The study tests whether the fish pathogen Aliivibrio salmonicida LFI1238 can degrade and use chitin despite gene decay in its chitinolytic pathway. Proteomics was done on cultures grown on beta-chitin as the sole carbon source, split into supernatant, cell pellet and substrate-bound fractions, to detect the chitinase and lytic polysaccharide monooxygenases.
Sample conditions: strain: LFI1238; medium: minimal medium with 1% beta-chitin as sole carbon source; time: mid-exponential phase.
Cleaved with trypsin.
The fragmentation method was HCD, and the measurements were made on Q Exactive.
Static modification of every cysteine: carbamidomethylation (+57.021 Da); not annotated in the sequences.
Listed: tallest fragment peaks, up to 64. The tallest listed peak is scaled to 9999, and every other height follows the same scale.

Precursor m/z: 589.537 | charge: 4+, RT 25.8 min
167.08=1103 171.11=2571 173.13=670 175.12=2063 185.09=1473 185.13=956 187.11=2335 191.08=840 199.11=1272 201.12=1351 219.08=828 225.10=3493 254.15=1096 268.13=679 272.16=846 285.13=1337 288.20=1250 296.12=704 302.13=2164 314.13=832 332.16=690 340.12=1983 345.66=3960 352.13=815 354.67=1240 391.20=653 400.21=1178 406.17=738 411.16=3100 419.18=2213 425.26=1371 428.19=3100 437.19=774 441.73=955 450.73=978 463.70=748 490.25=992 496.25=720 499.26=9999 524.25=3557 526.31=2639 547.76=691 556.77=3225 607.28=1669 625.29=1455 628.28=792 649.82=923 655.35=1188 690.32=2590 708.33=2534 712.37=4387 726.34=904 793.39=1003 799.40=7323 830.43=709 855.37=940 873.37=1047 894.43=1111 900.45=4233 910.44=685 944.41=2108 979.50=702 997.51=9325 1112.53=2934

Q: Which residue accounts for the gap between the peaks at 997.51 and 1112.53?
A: The step is 115.02; aspartate (D) has residue mass 115.03 and matches it.

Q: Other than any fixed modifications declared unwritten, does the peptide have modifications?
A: Yes, the following: oxidation on M8.

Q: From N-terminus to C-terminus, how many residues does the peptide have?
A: 22 amino acid residues.

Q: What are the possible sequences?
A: SHDALTTM[Oxidation]ALSVDPTSGETHLR
P(correct): 0.99
Other candidates: none found

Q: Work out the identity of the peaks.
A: 175.12 y1; 288.20 y2; 425.26 y3; 526.31 y4; 655.35 y5; 712.37 y6; 799.40 y7; 400.21 y7++; 900.45 y8; 450.73 y8++; 997.51 y9; 499.26 y9++; 1112.53 y10; 556.77 y10++; 649.82 y12++; 225.10 b2; 340.12 b3; 411.16 b4; 524.25 b5; 625.29 b6; 726.34 b7; 873.37 b8; 437.19 b8++; 944.41 b9; 391.20 y7-H2O++; 441.73 y8-H2O++; 979.50 y9-H2O; 490.25 y9-H2O++; 547.76 y10-H2O++; 607.28 b6-H2O; 708.33 b7-H2O; 354.67 b7-H2O++; 855.37 b8-H2O; 428.19 b8-H2O++; 463.70 b9-H2O++; 496.25 a5; 171.11 internal PT-CO; 173.13 internal LS-CO; 185.13 internal AL; 187.11 internal SV; 191.08 internal M[Oxidation]A-CO; 199.11 internal PT; 201.12 internal LS; 219.08 internal M[Oxidation]A; 254.15 internal ALS-H2O; 272.16 internal ALS; 296.12 internal DPT-H2O; 302.13 internal SVD; 314.13 internal DPT; 332.16 internal M[Oxidation]AL

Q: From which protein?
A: Large ribosomal subunit protein bL32 (rpmF, B6EIZ6), residues 18 to 39.

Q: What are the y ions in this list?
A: y1, y2, y3, y4, y5, y6, y7, y8, y9, y10 and y12.

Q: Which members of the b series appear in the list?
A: b2, b3, b4, b5, b6, b7, b8 and b9.